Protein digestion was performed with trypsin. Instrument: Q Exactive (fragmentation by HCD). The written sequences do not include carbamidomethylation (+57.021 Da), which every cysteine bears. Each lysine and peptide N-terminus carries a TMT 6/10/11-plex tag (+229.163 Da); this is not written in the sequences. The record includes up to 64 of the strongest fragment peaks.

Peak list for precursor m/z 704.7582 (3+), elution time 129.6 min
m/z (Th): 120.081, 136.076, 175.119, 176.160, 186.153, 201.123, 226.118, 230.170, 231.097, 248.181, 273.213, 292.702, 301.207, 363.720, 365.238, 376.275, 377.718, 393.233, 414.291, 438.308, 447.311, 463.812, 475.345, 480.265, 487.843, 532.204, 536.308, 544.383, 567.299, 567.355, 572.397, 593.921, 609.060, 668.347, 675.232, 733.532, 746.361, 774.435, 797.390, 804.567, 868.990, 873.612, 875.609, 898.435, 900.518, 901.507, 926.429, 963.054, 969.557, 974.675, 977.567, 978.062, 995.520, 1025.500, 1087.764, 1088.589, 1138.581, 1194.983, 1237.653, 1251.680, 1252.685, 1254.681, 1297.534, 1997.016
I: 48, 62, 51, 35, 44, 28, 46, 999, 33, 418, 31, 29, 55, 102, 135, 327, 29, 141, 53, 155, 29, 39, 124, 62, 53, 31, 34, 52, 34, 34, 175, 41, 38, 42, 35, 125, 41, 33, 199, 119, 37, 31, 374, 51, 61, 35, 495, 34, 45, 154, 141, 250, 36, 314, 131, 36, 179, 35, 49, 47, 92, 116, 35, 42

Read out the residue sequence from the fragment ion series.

The neutral mass calculated from the precursor m/z 704.7582 and charge 3+ is 2111.253 Da.

y series | from C-terminus | start H2O + H+ (19.018):
y1 376.275: +357.257 = K(+229.16)
y2 733.532: +357.257 = K(+229.16)
y3 804.567: +71.035 = A
y4 875.609: +71.042 = A
y5 974.675: +99.066 = V
y6 1087.764: +113.089 = L/I
Beyond the last y ion, up to the whole peptide (MH+): 1024.50 = an unresolved gap

b series, read from the N-terminus, beginning at a proton (1.007):
b1 393.233: +392.226 = Y with the terminal +229.16
b2 480.265: +87.032 = S
b3 567.299: +87.034 = S
b4 668.347: +101.048 = T
b5 797.390: +129.043 = E
b6 926.429: +129.039 = E
b7 1025.500: +99.071 = V
b8 1138.581: +113.081 = L/I
b9 1237.653: +99.072 = V

The peptide assignment is YSSTEEVLVAAKK, for which the calculated mass is 2111.245 Da. The ladders do not distinguish L from I.

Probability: 99%
Interpreted peaks: 136.076 [immonium Y], 230.170 [cleaved tag], 231.097 [int TE], 365.238 [a1], 376.275 [y1], 393.233 [b1], 438.308 [y4^2+], 480.265 [b2], 487.843 [y5^2+], 544.383 [y6^2+], 567.299 [b3], 593.921 [y7^2+], 668.347 [b4], 733.532 [y2], 797.390 [b5], 804.567 [y3], 868.990 [b12^2+], 875.609 [y4], 898.435 [a6], 926.429 [b6], 974.675 [y5], 1025.500 [b7], 1087.764 [y6], 1138.581 [b8], 1237.653 [b9]